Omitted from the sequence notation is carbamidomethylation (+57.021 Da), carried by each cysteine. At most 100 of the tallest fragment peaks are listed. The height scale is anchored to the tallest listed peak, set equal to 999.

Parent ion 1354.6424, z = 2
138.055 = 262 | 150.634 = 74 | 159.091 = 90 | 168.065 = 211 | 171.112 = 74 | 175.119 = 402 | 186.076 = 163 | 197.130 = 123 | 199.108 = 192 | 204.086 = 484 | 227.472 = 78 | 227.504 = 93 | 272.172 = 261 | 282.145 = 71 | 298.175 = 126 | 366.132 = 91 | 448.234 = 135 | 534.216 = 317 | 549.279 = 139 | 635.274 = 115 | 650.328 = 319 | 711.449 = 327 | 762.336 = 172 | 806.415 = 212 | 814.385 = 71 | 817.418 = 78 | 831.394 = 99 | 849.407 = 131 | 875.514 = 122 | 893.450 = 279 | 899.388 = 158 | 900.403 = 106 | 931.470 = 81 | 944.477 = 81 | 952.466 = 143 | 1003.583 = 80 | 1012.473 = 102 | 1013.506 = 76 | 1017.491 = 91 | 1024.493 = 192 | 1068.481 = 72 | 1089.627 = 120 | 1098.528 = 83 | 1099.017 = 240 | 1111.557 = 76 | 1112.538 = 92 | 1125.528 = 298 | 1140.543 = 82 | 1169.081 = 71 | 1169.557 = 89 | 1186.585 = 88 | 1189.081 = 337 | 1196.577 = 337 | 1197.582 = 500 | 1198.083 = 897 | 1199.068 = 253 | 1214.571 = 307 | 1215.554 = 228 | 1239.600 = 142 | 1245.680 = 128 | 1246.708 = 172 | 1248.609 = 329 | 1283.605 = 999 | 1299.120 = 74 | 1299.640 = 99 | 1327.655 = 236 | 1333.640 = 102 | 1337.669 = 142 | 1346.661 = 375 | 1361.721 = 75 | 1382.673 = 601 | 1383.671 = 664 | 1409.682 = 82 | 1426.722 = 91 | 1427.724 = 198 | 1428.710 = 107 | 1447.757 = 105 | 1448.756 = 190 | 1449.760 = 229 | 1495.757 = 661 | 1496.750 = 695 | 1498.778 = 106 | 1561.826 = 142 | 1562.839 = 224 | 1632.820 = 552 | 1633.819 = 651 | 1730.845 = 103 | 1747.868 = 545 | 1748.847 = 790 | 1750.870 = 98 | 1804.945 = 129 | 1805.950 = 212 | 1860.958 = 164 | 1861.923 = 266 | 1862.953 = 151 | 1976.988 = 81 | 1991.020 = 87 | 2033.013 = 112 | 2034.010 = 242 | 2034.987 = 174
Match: SGLDWCNAGWLSDGSVQ(deam)YPITKPR
Estimated probability: 40%
Lower-ranked matches: ASRMEPVNSNAM(ox)GRPGTDYNASLPR with an M+1 precursor - 5%
Precursor neutral mass: 2707.270 Da
Identified fragments (best match):
ion	m/z
immonium W	159.09
y1	175.12
y2	272.17
y6	711.45
y12	1361.72
y13	1448.76
y13 M+1	1449.76
y14	1561.83
y14 M+1	1562.84
y15-NH3	1730.85
y15	1747.87
y16	1804.95
y16 M+1	1805.95

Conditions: Organism(s): Bos taurus. Sample details: strain: Holstein; material: rumen epithelium. The protein sample was treated with trypsin for digestion. Fragment spectra were generated by HCD and measured on Q Exactive HF.